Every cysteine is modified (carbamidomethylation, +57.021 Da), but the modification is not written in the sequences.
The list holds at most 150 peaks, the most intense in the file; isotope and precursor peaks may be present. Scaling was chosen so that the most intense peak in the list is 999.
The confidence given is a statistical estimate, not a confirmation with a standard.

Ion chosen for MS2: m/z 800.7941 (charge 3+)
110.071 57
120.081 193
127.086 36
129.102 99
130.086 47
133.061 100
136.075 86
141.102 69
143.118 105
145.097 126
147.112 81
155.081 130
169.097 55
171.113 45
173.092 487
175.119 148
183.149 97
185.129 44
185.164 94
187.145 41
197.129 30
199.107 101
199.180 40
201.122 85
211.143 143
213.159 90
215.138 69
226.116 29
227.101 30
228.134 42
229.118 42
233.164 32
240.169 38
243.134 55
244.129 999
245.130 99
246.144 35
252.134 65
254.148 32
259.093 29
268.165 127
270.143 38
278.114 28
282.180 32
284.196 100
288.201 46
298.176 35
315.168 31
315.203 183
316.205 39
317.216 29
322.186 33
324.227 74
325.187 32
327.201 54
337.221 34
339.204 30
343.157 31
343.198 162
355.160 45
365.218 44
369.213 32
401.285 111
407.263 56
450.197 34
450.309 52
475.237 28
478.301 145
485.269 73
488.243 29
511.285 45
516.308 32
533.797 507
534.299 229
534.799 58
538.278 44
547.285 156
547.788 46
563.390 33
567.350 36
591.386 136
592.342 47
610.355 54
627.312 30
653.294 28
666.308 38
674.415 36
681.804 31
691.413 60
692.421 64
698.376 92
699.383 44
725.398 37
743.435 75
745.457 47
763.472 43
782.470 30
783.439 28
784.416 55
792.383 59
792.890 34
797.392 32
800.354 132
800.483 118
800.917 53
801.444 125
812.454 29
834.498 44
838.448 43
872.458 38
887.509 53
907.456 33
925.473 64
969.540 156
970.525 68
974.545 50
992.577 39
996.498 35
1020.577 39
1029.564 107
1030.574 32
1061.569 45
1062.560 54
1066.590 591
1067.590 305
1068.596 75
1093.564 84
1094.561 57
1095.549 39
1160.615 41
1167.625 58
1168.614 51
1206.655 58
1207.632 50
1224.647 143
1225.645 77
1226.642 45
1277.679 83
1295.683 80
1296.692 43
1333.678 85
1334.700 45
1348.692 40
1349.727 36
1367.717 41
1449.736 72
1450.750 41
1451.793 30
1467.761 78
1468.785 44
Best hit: TAAVPGLPLITAAGTPPEQVDILR
P(correct): 90%
Modified residues: none
Molecular formula: C108H182N28O33
Error: +7.5 ppm
Intensity explained: 62%
Bond coverage: 15 of 23
Precursor neutral mass: 2399.360 Da
Order not fixed by the main ion series: T1-A2, P5-L7, P8-I10, T11-A12, P17-E18, Q19-V20
Explained peaks: 244.129 [b3]; 1066.590 [y9]; 533.797 [y9²⁺]; 173.092 [b2]; 1067.590 [y9+i]; 534.299 [y9²⁺+i]; 315.203 [a4]; 343.198 [b4]; 969.540 [y8]; 175.119 [y1]; 478.301 [internal PGLPL]; 211.143 [internal LP]; 1224.647 [y11]; 591.386 [internal PGLPLI]; 155.081 [b2-H2O]; 268.165 [internal AVP]; 145.097 [a2]; 401.285 [y3]; 1029.564 [y20²⁺]; 143.118 [internal AV-CO]; 199.107 [internal TP]; 245.130 [b3+i]; 183.149 [internal LP-CO]; 201.122 [internal DI-CO]; 1277.679 [y12-H2O]; 1295.683 [y12]; 1467.761 [y14]; 1225.645 [y11+i]; 1068.596 [y9+2i]; 743.435 [y6]; 324.227 [internal LPL]; 485.269 [y8²⁺]; 1449.736 [y14-H2O]; 215.138 [internal IT]; 534.799 [y9²⁺+2i]; 1206.655 [y11-H2O]; 1167.625 [y10]; 610.355 [b7]; 1207.632 [y11-NH3]; 592.342 [b7-H2O]; 288.201 [y2]; 355.160 [internal PEQ]; 1226.642 [y11+2i]; 171.113 [internal AV]; 365.218 [internal PGLP]; 1296.692 [y12+i]; 228.134 [internal QV]; 229.118 [internal DI]; 187.145 [internal IT-CO]; 1450.750 [y14-H2O+i]; 1348.692 [y13-H2O]; 1020.577 [y20-H2O²⁺]; 316.205 [a4+i]; 666.308 [internal PPEQVD]; 725.398 [y14-H2O²⁺]; 1349.727 [y13-NH3]; 567.350 [internal PLITAA]; 325.187 [b4-H2O]; 254.148 [internal VPG]; 516.308 [y4]; 343.157 [internal QVD]; 227.101 [internal PE]; 197.129 [internal VP]; 226.116 [b3-H2O]

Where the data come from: The digesting enzyme was trypsin. Fragmentation was carried out by HCD, with Q Exactive as the instrument.